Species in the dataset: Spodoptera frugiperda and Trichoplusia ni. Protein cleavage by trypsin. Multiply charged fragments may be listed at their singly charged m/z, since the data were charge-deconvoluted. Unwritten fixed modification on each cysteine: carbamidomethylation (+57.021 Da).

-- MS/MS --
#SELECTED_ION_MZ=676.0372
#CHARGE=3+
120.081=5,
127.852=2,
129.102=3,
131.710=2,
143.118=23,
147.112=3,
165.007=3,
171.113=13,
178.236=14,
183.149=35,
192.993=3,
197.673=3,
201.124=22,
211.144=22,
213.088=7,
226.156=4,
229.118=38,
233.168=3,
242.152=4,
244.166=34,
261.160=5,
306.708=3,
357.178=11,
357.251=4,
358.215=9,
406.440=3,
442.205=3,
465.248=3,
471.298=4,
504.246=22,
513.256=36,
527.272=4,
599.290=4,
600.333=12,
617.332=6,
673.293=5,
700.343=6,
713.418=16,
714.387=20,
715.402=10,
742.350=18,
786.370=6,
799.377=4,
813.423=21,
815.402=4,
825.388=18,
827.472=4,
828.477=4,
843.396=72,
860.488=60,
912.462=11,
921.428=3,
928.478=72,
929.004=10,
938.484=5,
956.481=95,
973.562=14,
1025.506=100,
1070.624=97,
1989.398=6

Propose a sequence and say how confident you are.
1) AVADGRGDTIPIFLQDIPK 0.99

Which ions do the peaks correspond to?
147.112: y1
244.166: y2
357.251: y3
600.333: y5
713.418: y6
860.488: y7
973.562: y8
1070.624: y9
171.113: b2
242.152: b3
357.178: b4
742.350: b8
843.396: b9
956.481: b10
527.272: b11^2
129.102: y1-H2O
226.156: y2-H2O
825.388: b9-H2O
143.118: a2
815.402: a9
183.149: internal IP-CO
201.124: internal DI-CO
211.144: internal IP
229.118: internal DI
261.160: internal IF
358.215: internal PIF
471.298: internal IPIF
504.246: internal FLQD
714.387: internal PIFLQD
120.081: immonium F

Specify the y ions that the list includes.
y1, y2, y3, y5, y6, y7, y8 and y9.